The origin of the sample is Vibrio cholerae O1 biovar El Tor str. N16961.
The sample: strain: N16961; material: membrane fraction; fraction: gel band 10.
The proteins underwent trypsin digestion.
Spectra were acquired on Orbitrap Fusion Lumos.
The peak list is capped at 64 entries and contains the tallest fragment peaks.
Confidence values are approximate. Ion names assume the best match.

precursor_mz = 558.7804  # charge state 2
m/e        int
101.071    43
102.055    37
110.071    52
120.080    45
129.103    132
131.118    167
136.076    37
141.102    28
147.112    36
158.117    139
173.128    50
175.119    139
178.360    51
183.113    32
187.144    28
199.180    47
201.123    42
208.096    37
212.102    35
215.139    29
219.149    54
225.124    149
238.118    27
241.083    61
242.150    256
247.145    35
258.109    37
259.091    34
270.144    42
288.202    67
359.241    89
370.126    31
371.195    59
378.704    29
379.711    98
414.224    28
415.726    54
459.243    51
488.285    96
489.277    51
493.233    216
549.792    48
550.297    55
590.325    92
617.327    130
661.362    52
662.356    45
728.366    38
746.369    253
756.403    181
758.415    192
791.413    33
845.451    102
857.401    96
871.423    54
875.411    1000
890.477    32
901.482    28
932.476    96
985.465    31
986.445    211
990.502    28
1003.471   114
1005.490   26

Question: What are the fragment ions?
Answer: y(1) = 175.119, y(2) = 288.202, y(3) = 359.241, y(4) = 488.285, y(5) = 617.327, y(6) = 746.369, y(7) = 875.411, y(8) = 1003.471, b(2) = 242.150, b(3) = 371.195, y(7)-H2O = 857.401, y(8)-H2O = 985.465, y(8)-NH3 = 986.445, y(8)-H2O++ = 493.233, b(2)-NH3 = 225.124, int(EE-H2O) = 241.083, int(QE) = 258.109, int(EE) = 259.091, immonium Q = 101.071, immonium E = 102.055

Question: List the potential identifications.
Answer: IQEEEEALR (almost certain)

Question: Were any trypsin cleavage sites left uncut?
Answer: No site was missed.